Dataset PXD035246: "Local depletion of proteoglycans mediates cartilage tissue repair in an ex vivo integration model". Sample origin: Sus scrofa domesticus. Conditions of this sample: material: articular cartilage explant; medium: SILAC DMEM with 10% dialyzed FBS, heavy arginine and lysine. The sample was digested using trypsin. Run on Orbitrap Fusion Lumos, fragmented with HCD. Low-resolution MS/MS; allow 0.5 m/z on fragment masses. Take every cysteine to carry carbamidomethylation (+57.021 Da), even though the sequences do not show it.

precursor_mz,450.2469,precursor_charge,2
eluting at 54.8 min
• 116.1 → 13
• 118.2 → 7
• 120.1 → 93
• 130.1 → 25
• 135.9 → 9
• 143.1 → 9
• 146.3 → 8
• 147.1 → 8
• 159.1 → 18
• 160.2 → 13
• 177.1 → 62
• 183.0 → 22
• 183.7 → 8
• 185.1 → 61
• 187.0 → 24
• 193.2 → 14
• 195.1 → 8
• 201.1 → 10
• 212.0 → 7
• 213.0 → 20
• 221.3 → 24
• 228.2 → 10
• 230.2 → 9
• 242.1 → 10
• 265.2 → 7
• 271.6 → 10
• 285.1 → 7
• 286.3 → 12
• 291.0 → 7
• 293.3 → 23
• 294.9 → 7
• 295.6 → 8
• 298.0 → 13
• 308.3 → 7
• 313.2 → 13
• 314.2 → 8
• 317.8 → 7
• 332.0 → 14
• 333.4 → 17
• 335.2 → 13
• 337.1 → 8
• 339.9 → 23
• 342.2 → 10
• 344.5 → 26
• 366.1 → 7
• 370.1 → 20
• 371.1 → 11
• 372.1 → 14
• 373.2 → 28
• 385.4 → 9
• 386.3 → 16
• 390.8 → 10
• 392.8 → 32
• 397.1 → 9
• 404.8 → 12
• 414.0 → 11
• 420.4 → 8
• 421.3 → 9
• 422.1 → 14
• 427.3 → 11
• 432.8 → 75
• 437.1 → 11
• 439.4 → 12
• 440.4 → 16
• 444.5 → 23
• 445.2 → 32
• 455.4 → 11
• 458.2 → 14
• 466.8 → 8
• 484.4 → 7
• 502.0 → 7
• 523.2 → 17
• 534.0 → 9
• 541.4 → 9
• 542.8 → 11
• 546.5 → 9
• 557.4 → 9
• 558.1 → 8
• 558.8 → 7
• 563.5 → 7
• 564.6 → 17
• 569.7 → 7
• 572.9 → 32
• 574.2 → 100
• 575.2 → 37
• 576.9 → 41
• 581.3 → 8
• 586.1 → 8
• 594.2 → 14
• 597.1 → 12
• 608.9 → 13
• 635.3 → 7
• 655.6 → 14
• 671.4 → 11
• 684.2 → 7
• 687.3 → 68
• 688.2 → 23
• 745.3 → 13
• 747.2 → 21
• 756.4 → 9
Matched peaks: 185.1 [y1 +R[+10.0083]], 332.0 [y2 +F], 445.2 [y3 +L], 574.2 [y4 +E], 687.3 [y5 +L], 392.8 [y6^2 +P], 213.0 [b2 +DP], 195.1 [b2-H2O], 437.1 [b4-H2O], 120.1 [Imm-F], 575.2 [y4 13C], 688.2 [y5 13C]
Possible peptides:
1. DPLELFR[+10.0083]: 99%
Precursor mass error: +0.5 ppm; Share of listed intensity explained: 29%; Backbone bonds with an ion: 6 of 6; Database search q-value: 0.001; From protein: 26S proteasome non-ATPase regulatory subunit 5 (PSMD5, A0A0B8S025); Residues: 220-226; Order not fixed by the main ion series: none